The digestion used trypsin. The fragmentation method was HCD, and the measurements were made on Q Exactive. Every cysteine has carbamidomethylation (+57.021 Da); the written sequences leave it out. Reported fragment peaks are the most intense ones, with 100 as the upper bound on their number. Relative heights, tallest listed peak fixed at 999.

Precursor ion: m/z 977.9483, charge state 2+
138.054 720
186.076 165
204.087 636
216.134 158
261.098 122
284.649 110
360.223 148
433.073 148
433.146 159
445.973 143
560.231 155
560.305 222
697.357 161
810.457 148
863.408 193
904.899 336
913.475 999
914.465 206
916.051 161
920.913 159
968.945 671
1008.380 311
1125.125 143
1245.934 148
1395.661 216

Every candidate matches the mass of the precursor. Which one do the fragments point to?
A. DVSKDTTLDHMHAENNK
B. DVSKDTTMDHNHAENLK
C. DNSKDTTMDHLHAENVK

C fits best.

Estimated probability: 0.99
Fragment ions: 360.22 -> y3+, 560.23 -> b5+, 560.31 -> y5+, 697.36 -> y6+, 810.46 -> y7+, 863.41 -> y15++, 904.90 -> b16++, 968.95 -> p-H2O++, 1008.38 -> b9+, 1395.66 -> y12+